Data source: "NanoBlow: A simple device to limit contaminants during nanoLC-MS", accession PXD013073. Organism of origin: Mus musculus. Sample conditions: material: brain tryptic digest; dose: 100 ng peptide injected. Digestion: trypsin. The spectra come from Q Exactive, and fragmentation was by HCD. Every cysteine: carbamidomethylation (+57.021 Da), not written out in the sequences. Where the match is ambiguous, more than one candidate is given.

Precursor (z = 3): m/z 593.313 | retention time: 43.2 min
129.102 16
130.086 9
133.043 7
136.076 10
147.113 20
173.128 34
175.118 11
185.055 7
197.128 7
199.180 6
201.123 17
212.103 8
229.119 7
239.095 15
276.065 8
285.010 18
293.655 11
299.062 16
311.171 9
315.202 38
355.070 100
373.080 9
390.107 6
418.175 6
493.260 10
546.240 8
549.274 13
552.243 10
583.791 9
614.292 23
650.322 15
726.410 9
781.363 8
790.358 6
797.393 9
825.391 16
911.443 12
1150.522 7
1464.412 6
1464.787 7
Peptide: KECPVPNVQNSPIPAK
Match probability: 90%
Molecular formula: C77H128N22O24S; Calculated mass: 1776.9193 Da; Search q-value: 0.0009; Species: Mus musculus; Observed mass: 1776.917 Da; Order taken from the database: K1-C3, P4-V5, P6-N7, V8-Q9, N10-I13, P14-A15
Explained peaks:
- 129.102: y1-H2O
- 130.086: y1-NH3
- 133.043: C(cam) immonium
- 147.113: y1
- 201.123: y2-NH3
- 311.171: int(VPN)
- 315.202: y3
- 418.175: b3
- 614.292: b5
- 726.410: y7
- 797.393: a7
- 825.391: b7